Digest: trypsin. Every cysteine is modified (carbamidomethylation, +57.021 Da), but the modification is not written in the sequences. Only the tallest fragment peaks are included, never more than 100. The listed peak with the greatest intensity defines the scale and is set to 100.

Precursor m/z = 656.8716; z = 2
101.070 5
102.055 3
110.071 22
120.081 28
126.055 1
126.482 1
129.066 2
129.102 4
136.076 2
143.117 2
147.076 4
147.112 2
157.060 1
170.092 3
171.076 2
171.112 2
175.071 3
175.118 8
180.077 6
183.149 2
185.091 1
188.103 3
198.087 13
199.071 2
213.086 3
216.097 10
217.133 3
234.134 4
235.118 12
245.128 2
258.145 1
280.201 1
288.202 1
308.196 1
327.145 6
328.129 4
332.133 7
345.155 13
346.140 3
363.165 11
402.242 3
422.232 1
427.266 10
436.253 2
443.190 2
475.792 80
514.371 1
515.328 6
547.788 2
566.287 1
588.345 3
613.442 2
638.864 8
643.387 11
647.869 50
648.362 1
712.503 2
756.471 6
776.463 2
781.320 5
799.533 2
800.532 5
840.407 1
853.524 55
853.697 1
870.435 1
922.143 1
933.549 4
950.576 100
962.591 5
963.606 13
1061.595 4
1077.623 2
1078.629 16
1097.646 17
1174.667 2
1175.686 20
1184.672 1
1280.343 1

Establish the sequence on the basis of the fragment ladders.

The precursor is at m/z 656.8716, its charge is 2+, and its neutral mass is 1311.729 Da.

y fragments, read from the C-terminus, starting with one water and one proton (19.018):
y1 175.118: +156.100 = R
y3 402.242: +227.124 = a mass that would fit A + R, or L/I + N, or Q + V
y4 515.328: +113.086 = L/I
y5 643.387: +128.059 = Q
y6 756.471: +113.084 = L/I
y7 853.524: +97.053 = P
y8 950.576: +97.052 = P
y9 1097.646: +147.070 = F
y10 1184.672: +87.026 = S
From the final y ion to the whole peptide (MH+): 128.06 = Q

b series | from N-terminus | start H+ (1.007):
b2 216.097: +215.090 = a mass that would fit N + T, or Q + S
b3 363.165: +147.068 = F

Together the steps give QSFPPLQL{227.124}R, with each open stretch written as its mass. Any L could be I.

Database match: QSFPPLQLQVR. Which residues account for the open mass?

The gap of 227.124 is QV, calculated 227.127.
Peptide mass: 1311.730 Da (calculated).

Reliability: confident
Fragment matches: 101.070 [a1], 120.081 [Imm-F], 175.118 [y1], 188.103 [a2], 198.087 [b2-H2O], 199.071 [b2-NH3], 216.097 [b2], 217.133 [FP-CO internal], 245.128 [FP internal], 308.196 [PPL internal], 345.155 [b3-H2O], 346.140 [b3-NH3], 363.165 [b3], 402.242 [y3], 427.266 [y7++], 436.253 [PPLQ internal], 443.190 [b4-NH3], 475.792 [y8++], 515.328 [y4], 643.387 [y5], 647.869 [precursor-H2O++], 648.362 [precursor-NH3++], 756.471 [y6], 853.524 [y7], 933.549 [y8-NH3], 950.576 [y8], 1097.646 [y9], 1184.672 [y10]